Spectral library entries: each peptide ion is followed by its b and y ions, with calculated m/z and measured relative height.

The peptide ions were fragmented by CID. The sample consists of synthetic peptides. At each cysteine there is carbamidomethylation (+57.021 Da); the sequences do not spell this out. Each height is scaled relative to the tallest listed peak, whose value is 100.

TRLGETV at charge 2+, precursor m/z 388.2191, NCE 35
658.352 ... 100.0 b(6)
258.156 ... 75.0 b(2)
518.282 ... 70.0 y(5)
371.240 ... 52.5 b(3)
219.134 ... 45.0 y(2)
557.304 ... 45.0 b(5)
329.680 ... 30.0 b(6)^2+
118.086 ... 10.0 y(1)
428.262 ... 5.0 b(4)

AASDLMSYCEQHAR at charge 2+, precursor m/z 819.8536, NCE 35
1050.442 ... 100.0 y(8)
1181.483 ... 54.0 y(9)
963.410 ... 42.0 y(7)
800.347 ... 39.0 y(6)
647.787 ... 24.0 y(10)^2+
383.215 ... 18.0 y(3)
748.816 ... 18.0 y(12)^2+
705.300 ... 17.0 y(11)^2+
640.316 ... 15.0 y(5)
1393.551 ... 15.0 b(12)
784.335 ... 11.0 y(13)^2+
591.245 ... 10.0 y(9)^2+
1464.588 ... 10.0 b(13)
458.225 ... 9.0 b(5)
511.274 ... 9.0 y(4)
1294.567 ... 8.0 y(10)
676.297 ... 7.0 b(7)
589.265 ... 6.0 b(6)
1256.492 ... 6.0 b(11)
345.140 ... 4.0 b(4)
246.156 ... 3.0 y(2)
999.391 ... 3.0 b(9)
482.209 ... 2.0 y(7)^2+
525.725 ... 2.0 y(8)^2+
732.798 ... 2.0 b(13)^2+
839.360 ... 2.0 b(8)
1409.594 ... 2.0 y(11)
1496.626 ... 2.0 y(12)
1128.434 ... 1.0 b(10)

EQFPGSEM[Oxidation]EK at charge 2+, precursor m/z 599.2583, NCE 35
793.340 ... 100.0 y(7)
397.173 ... 45.0 y(7)^2+
470.708 ... 23.0 y(8)^2+
940.408 ... 14.0 y(8)
696.287 ... 9.0 y(6)
405.177 ... 6.0 b(3)
775.326 ... 6.0 b(7)
258.108 ... 5.0 b(2)
552.233 ... 5.0 y(4)
559.251 ... 5.0 b(5)
423.191 ... 4.0 y(3)
639.265 ... 4.0 y(5)
922.361 ... 1.0 b(8)

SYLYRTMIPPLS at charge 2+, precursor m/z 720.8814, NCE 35
1028.523 ... 100.0 b(8)
413.239 ... 78.0 y(4)
668.360 ... 37.0 b(11)^2+
316.187 ... 3.0 y(3)
611.818 ... 3.0 b(10)^2+
683.351 ... 2.0 b(5)
915.439 ... 2.0 b(7)
526.324 ... 1.0 y(5)
563.292 ... 1.0 b(9)^2+
677.365 ... 1.0 y(11)^2+
914.513 ... 1.0 y(8)
1077.576 ... 1.0 y(9)
1125.576 ... 1.0 b(9)

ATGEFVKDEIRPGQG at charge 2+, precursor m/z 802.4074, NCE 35
999.522 ... 100.0 y(9)
871.427 ... 93.0 y(8)
627.357 ... 52.0 y(6)
1246.643 ... 47.0 b(11)
1098.590 ... 41.0 y(10)
756.400 ... 40.0 y(7)
514.273 ... 38.0 y(5)
716.365 ... 32.0 y(13)^2+
977.457 ... 25.0 b(9)
623.825 ... 23.0 b(11)^2+
358.172 ... 18.0 y(4)
1090.542 ... 16.0 b(10)
848.415 ... 15.0 b(8)
1245.659 ... 15.0 y(11)
764.891 ... 13.0 b(14)^2+
605.293 ... 12.0 b(6)
766.889 ... 11.0 y(14)^2+
500.265 ... 8.0 y(9)^2+
506.225 ... 8.0 b(5)
359.156 ... 7.0 b(4)
687.854 ... 5.0 y(12)^2+
733.388 ... 4.0 b(7)
549.799 ... 3.0 y(10)^2+
489.232 ... 2.0 b(9)^2+
1431.723 ... 2.0 y(13)

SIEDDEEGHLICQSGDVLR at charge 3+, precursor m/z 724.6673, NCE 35
986.439 ... 100.0 y(17)^2+
921.918 ... 23.0 y(16)^2+
934.441 ... 16.0 y(8)
559.320 ... 11.0 y(5)
646.352 ... 10.0 y(6)
806.891 ... 10.0 y(14)^2+
467.724 ... 8.0 y(8)^2+
677.848 ... 6.0 y(12)^2+
774.410 ... 6.0 y(7)
864.404 ... 6.0 y(15)^2+
1238.554 ... 5.0 b(11)
560.220 ... 4.0 b(5)
699.796 ... 4.0 b(12)^2+
742.370 ... 4.0 y(13)^2+
1125.469 ... 4.0 b(10)
563.238 ... 3.0 b(10)^2+
619.780 ... 3.0 b(11)^2+
763.825 ... 3.0 b(13)^2+
999.441 ... 3.0 b(18)^2+
387.271 ... 2.0 y(3)
502.298 ... 2.0 y(4)
649.338 ... 2.0 y(11)^2+
689.262 ... 2.0 b(6)
818.305 ... 2.0 b(7)
893.365 ... 2.0 b(16)^2+
330.166 ... 1.0 b(3)
524.266 ... 1.0 y(9)^2+
1012.385 ... 1.0 b(9)